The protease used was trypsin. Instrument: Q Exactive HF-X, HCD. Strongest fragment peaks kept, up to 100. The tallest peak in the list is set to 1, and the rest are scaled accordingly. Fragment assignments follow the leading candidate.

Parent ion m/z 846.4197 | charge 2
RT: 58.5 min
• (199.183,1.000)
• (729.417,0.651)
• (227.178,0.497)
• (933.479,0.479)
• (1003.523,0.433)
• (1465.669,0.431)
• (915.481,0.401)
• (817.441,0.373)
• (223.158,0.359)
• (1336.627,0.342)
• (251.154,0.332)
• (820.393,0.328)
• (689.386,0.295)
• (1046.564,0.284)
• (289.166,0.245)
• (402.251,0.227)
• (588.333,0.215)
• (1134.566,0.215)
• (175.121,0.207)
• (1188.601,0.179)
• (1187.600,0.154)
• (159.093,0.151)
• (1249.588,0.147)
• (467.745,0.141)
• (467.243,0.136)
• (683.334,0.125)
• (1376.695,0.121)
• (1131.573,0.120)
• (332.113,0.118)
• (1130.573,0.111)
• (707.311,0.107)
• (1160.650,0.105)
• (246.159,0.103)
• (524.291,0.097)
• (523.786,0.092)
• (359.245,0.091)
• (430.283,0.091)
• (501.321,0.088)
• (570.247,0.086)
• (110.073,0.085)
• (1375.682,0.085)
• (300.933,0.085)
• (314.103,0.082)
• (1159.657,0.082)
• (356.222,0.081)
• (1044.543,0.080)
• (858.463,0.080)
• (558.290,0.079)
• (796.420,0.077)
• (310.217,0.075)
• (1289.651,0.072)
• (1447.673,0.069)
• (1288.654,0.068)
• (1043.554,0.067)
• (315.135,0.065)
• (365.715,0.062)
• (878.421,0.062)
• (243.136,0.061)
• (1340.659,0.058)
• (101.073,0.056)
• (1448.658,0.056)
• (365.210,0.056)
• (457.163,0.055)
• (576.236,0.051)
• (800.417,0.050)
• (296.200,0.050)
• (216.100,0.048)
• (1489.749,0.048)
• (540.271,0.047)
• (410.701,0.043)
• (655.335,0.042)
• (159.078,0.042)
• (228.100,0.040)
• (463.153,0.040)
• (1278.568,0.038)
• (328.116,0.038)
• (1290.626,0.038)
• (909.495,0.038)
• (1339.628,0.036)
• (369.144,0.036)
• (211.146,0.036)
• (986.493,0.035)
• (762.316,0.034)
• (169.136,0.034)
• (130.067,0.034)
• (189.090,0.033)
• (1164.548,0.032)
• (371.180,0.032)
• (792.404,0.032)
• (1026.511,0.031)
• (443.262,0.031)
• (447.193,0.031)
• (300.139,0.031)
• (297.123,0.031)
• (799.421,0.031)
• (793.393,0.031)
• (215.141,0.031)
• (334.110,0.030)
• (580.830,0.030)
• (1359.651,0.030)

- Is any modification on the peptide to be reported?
  No, none to report.

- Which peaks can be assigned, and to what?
  175.121 -> y1 +R, 289.166 -> y2 +N, 402.251 -> y3 +I, 588.333 -> y4 +W, 689.386 -> y5 +T, 817.441 -> y6 +Q, 1003.523 -> y7 +W, 1134.566 -> y8 +M, 1249.588 -> y9 +D, 1336.627 -> y10 +S, 1465.669 -> y11 +E, 227.178 -> b2 +LI, 356.222 -> b3 +E, 558.290 -> b5 +SD, 800.417 -> y6-NH3, 986.493 -> y7-NH3, 1447.673 -> y11-H2O, 1448.658 -> y11-NH3, 540.271 -> b5-H2O, 199.183 -> a2, 314.103 -> internal-ESD-H2O, 332.113 -> internal-ESD, 334.110 -> internal-SDM, 463.153 -> internal-ESDM, 101.073 -> imm. Q, 159.093 -> imm. W

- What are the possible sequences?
  LIESDMWQTWINR
Chance of being right: 0.90
Likely also present: HIPDDELLILSTGSQGEPMAALAR (3+), giving 246.159 -> y2, 251.154 -> b2, 359.245 -> y3, 430.283 -> y4, 501.321 -> y5, 707.311 -> b6, 729.417 -> y7, 820.393 -> b7, 858.463 -> y8, 915.481 -> y9, 933.479 -> b8, 1046.564 -> b9, 1130.573 -> y11, 1159.657 -> b10, 1187.600 -> y12, 1288.654 -> y13, 1375.682 -> y14